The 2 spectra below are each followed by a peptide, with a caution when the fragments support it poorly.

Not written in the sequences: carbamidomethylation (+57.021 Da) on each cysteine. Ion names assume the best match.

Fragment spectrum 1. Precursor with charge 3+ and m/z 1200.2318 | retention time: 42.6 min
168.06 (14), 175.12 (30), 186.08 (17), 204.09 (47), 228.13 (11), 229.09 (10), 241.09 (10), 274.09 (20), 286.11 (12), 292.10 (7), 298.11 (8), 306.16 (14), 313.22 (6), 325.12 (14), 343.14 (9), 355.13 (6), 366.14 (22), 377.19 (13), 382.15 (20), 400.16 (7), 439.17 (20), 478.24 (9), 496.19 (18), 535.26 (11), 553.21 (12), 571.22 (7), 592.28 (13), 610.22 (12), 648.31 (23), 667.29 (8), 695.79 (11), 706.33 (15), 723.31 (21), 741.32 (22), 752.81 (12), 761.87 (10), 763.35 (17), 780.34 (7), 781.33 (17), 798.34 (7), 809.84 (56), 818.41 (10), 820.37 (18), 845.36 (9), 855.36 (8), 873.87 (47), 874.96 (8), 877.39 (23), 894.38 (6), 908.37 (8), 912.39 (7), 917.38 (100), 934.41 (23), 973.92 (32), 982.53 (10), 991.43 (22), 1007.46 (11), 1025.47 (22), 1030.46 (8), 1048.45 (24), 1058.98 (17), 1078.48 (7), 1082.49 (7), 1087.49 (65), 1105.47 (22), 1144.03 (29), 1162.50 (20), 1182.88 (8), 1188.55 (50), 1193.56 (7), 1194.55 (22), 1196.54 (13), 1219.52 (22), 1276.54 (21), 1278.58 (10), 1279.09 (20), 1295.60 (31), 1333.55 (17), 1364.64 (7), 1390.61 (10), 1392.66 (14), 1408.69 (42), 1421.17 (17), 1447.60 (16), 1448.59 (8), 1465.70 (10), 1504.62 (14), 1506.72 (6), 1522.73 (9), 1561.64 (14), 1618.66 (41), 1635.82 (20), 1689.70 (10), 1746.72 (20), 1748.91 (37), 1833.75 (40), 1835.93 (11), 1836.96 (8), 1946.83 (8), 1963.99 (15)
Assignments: 175.12 is y1, 1007.46 is y16^2+, 1295.60 is b21^2+, 894.38 is y7-17, 991.43 is y8-17, 1078.48 is y17-18^2+, 1276.54 is y21-17^2+, 1408.69 is b23-18^2+
Interpretation: VNQQRQQFQAPVCGFPCNHRHPFYSDHSR with an M+1 precursor
Probability: 15%
Close rivals: ADDKLFPGQ(deam)QYLYVLRANEPSPGEGDSNCVTR with an M+1 precursor, probability 5%; ADDKLFPGQQ(deam)YLYVLRANEPSPGEGDSNCVTR with an M+1 precursor, probability 5%; ADDKLFPGQQYLYVLRAN(deam)EPSPGEGDSNCVTR with an M+1 precursor, probability 5%
Observed mass: 3597.674 Da (M+1 peak)

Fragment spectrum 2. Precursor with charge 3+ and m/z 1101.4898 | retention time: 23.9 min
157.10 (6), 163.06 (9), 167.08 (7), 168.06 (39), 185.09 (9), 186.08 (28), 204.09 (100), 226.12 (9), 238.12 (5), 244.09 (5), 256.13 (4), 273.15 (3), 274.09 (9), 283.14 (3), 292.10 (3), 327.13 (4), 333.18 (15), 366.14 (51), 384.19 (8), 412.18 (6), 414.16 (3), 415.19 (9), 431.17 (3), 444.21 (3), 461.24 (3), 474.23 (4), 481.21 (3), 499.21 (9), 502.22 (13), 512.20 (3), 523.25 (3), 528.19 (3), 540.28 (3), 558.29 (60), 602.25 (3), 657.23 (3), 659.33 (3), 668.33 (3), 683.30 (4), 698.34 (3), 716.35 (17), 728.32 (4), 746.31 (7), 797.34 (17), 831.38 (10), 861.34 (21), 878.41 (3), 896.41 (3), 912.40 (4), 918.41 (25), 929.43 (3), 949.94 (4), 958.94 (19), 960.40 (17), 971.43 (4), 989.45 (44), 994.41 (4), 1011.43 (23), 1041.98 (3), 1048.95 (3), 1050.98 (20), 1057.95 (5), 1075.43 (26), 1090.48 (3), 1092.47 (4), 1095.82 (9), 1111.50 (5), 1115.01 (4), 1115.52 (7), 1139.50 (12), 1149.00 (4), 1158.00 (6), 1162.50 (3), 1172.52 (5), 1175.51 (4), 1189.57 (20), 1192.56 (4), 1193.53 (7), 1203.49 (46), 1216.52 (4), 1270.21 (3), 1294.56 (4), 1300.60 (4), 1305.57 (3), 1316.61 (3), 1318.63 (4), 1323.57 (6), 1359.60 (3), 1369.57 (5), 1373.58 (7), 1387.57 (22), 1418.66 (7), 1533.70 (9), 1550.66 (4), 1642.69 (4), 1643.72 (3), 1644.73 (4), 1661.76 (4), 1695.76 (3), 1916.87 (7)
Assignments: 415.19 is b3, 502.22 is b4, 746.31 is b6, 861.34 is b7, 431.17 is b7^2+, 960.40 is b8, 1075.43 is b9, 1203.49 is b10, 602.25 is b10^2+, 1387.57 is b12, 1642.69 is b15, 1057.95 is b19^2+, 1158.00 is b21^2+, 1300.60 is b24^2+, 412.18 is y4-18, 971.43 is y10-17, 1643.72 is y16-17, 797.34 is b7-64, 896.41 is b8-64, 1011.43 is b9-64, 1139.50 is b10-64, 1323.57 is b12-64, 1369.57 is b12-18, 1048.95 is b19-18^2+, 1149.00 is b21-18^2+, 474.23 is a4, 1095.82 is prec-17^3+, 238.12 is internal PSA-18, 256.13 is internal PSA, 283.14 is internal PQG, 384.19 is internal PSAQ, 499.21 is internal PSAQD, 1644.73 is y16-17 M+1
Interpretation: REESPM(ox)DVDQPSPSAQDTQSIVVSDGTPQGE
Probability: 55%
Close rivals: REESP(ox)MDVDQPSPSAQDTQSIVVSDGTPQGE, probability 35%
Observed mass: 3301.448 Da

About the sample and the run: Proteins were digested with trypsin. Fragmented by HCD.